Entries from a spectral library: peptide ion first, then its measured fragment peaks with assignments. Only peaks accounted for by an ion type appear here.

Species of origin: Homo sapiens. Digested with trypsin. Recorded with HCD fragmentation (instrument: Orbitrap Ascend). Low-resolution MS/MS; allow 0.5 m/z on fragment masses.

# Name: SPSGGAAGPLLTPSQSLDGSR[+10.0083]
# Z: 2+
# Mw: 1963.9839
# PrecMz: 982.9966
(157.06 4) "a2"; (329.13 26) "y3 or b4"; (368.08 4) "b5-18"
(386.07 6) "b5"; (429.24 9) "a6"; (439.22 12) "b6-18"
(457.18 13) "b6"; (500.19 8) "a7"; (510.22 19) "b7-18"
(528.26 15) "b7"; (540.23 4) "y5-17"; (567.32 12) "b8-18"
(585.26 14) "b8"; (644.31 7) "y6"; (719.39 4) "y14^2"
(754.71 9) "y15^2"; (777.41 4) "b10-18"; (795.47 14) "b10"
(859.34 5) "y8"; (890.42 12) "b11-18"; (908.59 14) "b11"
(938.43 4) "y9-18"; (956.48 100) "y9"; (974.02 16) "parent-18^2"
(991.54 5) "b12-18"; (1009.57 6) "b12"; (1039.52 8) "y10-18"
(1057.57 58) "y10"; (1058.53 4) "y10 M+1"; (1170.65 24) "y11"
(1283.66 5) "y12"; (1380.73 59) "y13"; (1381.60 5) "y13 M+1"
(1419.73 5) "y14-18"; (1437.75 74) "y14"; (1438.65 8) "y14 M+1"
(1490.85 3) "y15-18"; (1508.76 35) "y15"; (1509.69 3) "y15 M+1"
(1780.83 10) "b20 or y19"
END
How sure: firm, 98%

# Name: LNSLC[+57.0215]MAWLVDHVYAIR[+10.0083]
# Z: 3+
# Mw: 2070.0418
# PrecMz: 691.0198
(159.08 43) "immonium W"; (185.17 92) "y1"; (298.18 58) "y2"
(369.12 35) "y3"; (532.30 34) "y4"; (631.41 42) "y5"
(641.39 54) "y10^2"; (676.93 66) "y11^2"; (768.45 73) "y6"
(822.49 86) "y13^2"; (852.36 45) "b14^2"; (878.93 48) "y14^2"
(883.50 85) "y7"; (922.58 54) "y15^2"; (982.55 89) "y8"
(1095.52 100) "y9"; (1096.64 76) "y9 M+1"; (1281.68 68) "y10"
(1352.78 34) "y11"
END
How sure: firm, 99%

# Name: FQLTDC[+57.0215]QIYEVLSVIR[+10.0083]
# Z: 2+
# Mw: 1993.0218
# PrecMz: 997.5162
(185.19 30) "y1"; (258.07 28) "b2-18"; (259.10 37) "b2-17"
(276.09 100) "b2"; (298.16 34) "y2"; (389.22 28) "b3"
(397.12 35) "y3"; (466.33 27) "y4-18"; (484.31 49) "y4"
(490.26 27) "b4"; (597.34 34) "y5"; (696.46 38) "y6"
(825.49 39) "y7"; (1101.59 72) "y9"; (1229.68 31) "y10"
(1389.71 58) "y11"; (1504.76 67) "y12"; (1605.74 95) "y13"
(1718.89 89) "y14"
END
How sure: firm, 99%